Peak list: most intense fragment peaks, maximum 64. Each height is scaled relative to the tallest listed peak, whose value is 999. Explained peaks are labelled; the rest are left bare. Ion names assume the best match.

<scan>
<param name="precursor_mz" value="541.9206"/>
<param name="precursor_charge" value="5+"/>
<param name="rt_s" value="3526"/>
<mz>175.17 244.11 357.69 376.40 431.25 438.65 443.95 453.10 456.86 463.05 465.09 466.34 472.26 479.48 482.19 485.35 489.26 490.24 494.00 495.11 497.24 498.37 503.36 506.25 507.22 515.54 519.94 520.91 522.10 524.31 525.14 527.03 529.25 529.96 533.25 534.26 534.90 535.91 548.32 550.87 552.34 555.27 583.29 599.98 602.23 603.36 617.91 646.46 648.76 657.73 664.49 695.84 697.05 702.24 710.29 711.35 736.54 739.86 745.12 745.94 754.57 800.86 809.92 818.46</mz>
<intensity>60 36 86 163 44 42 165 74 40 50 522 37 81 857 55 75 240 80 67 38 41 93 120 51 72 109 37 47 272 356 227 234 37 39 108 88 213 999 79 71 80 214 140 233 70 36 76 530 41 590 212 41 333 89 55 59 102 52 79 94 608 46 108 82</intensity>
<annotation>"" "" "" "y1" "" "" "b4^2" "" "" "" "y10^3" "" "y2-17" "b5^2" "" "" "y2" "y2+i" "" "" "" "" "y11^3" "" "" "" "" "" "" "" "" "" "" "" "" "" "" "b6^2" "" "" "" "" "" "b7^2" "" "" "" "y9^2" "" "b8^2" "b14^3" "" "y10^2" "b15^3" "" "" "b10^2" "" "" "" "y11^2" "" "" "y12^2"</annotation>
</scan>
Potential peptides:
* (tmt)-AK(tmt)LDALQDTGMNHHLLLK(tmt) [0.99]
Error: -0.0 ppm | Matched intensity: 60% | Bond coverage: 11 of 17 | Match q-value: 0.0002 | Species: Mus musculus | Precursor neutral mass: 2704.567 Da | Order taken from the database: A1-D4, M11-H14

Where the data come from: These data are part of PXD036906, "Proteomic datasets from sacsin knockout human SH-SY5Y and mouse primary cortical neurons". The biological source of the sample is Mus musculus. The enzyme used for digestion was trypsin. Peptides were fragmented with CID. Low-resolution MS/MS; allow 0.5 m/z on fragment masses.